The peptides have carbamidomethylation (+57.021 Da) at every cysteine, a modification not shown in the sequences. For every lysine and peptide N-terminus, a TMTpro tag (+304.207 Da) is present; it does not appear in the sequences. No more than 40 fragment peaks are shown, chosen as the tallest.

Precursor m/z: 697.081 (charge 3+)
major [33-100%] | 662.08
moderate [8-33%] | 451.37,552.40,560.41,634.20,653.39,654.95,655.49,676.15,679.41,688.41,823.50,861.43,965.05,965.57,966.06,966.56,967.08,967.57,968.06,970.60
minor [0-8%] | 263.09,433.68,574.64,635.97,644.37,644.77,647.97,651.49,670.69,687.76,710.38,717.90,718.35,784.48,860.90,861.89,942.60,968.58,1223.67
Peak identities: 451.37 [y1] | 655.49 [y3] | 784.48 [y4] | 970.60 [y5] | 1223.67 [y8] | 560.41 [b5++] | 653.39 [b6++] | 717.90 [b7++] | 644.37 [b6-H2O++]
Best match: KEPGVWEGFK [very high, 99%]
Mods: only the fixed ones
Molecular formula: C80[13C]21H156N16[15N]6O24
Explained intensity: 17%
Bonds covered: 5 of 9
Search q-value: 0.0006
Protein match: Large-conductance mechanosensitive channel (mscL, A0A291Q9N5)
Protein positions: 5-14
Protein's organism: Streptomyces formicae
Order taken from the database: K1-E2, P3-V5, G8-F9

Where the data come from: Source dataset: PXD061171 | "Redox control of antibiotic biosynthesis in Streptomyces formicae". The sample was obtained from Streptomyces formicae. The sample: material: whole-cell biomass; medium: SFM agar; time: 5 days growth. Peptides were generated by digestion with trypsin. The mass spectrometer used was Orbitrap Eclipse, with CID as the fragmentation method. Fragment tolerance: 0.5 m/z.